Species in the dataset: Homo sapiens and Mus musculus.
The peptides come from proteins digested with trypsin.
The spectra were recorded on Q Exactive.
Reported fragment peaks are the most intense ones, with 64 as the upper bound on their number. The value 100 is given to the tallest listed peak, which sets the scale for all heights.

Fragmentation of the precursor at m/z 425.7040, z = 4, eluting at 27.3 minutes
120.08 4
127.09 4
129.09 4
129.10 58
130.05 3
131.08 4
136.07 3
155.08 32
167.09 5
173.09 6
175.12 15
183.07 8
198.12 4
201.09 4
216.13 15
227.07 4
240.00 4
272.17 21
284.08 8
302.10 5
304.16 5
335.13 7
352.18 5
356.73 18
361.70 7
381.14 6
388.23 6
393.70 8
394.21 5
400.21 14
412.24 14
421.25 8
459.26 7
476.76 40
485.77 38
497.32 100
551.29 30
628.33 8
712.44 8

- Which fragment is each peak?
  [(127.09, "internal GP-CO"), (155.08, "internal GP"), (173.09, "a2"), (175.12, "y1"), (183.07, "b2-H2O"), (198.12, "internal SK-H2O"), (201.09, "b2"), (216.13, "internal SK"), (272.17, "y2"), (284.08, "internal EDG-H2O"), (302.10, "internal EDG"), (356.73, "y6(2+)"), (400.21, "y10(3+)"), (412.24, "y7-H2O(2+)"), (421.25, "y7(2+)"), (476.76, "y8-H2O(2+)"), (485.77, "y8(2+)"), (497.32, "y4"), (551.29, "y9(2+)"), (628.33, "y11(2+)"), (712.44, "y6")]

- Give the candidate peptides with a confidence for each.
  EAEDGPMEESKPKPR [99%]

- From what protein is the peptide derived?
  Troponin T, cardiac muscle (TNNT2, P45379, Homo sapiens), residues 64 to 78.

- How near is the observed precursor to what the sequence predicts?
  Theory gives m/z 425.7044; the error is then -0.8 ppm.

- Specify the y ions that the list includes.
  y1, y2, y4, y6, y7, y8, y9, y10 and y11.